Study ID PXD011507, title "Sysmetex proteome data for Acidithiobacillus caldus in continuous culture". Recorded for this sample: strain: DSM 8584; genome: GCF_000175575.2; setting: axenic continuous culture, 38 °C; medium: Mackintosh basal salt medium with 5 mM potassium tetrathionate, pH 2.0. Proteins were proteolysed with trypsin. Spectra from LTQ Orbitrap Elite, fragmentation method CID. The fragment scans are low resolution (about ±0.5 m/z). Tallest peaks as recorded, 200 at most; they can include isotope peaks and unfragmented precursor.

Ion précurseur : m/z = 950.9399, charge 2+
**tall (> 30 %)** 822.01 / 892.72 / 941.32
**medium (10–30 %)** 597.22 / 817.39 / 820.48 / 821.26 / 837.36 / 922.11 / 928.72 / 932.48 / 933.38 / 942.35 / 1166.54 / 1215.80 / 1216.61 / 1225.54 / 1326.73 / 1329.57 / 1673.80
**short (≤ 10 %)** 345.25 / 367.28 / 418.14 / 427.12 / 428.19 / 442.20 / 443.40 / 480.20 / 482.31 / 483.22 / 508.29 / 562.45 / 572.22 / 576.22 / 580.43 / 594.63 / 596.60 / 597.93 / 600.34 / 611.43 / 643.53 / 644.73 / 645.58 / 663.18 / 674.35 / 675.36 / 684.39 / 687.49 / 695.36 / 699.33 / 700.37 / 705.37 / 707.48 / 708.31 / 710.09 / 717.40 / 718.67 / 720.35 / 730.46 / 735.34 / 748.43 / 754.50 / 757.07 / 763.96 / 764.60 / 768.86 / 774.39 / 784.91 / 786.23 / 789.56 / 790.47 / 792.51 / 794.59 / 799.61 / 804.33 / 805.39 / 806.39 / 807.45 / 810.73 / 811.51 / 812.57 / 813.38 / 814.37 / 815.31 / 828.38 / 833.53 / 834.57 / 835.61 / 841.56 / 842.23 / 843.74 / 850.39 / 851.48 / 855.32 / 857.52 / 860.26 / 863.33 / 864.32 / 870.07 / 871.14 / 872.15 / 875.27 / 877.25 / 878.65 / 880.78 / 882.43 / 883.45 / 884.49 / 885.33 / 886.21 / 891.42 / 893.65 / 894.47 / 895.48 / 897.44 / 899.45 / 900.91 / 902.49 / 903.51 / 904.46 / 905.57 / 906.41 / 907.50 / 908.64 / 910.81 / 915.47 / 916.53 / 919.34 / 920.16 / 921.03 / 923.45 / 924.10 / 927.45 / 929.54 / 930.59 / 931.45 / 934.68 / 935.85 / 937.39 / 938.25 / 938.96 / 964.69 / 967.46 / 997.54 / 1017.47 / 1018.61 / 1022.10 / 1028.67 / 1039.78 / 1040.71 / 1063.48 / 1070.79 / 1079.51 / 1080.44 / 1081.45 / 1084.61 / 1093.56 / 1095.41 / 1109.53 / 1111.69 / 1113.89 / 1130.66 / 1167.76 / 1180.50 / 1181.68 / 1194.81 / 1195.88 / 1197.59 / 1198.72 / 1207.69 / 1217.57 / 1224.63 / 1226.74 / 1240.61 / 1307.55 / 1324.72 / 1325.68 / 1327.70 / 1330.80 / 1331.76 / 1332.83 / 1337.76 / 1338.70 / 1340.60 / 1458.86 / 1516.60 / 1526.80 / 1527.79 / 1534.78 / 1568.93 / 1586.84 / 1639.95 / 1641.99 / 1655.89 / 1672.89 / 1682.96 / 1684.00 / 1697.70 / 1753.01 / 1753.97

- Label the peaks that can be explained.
  y3 367.28, y4 480.20, b5 572.22, b6-H2O 717.40, y6 730.46, b6 735.34, b7-H2O 804.33, b7-NH3 805.39, b7-NH3 isotope 806.39, y7 817.39, y14++ 837.36, b8-H2O 919.34, b8 937.39, y9 1079.51, y9 isotope 1080.44, y10 1166.54, y11 1329.57, y14 1673.80, b14 1697.70

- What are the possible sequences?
  NLSQEYSDFSSYIYGK 0.99

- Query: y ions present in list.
  y3, y4, y6, y7, y9, y10, y11 and y14.

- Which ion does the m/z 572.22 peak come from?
  At m/z 572.22: b5, corresponding to the first 5 residues (NLSQE), charge 1+.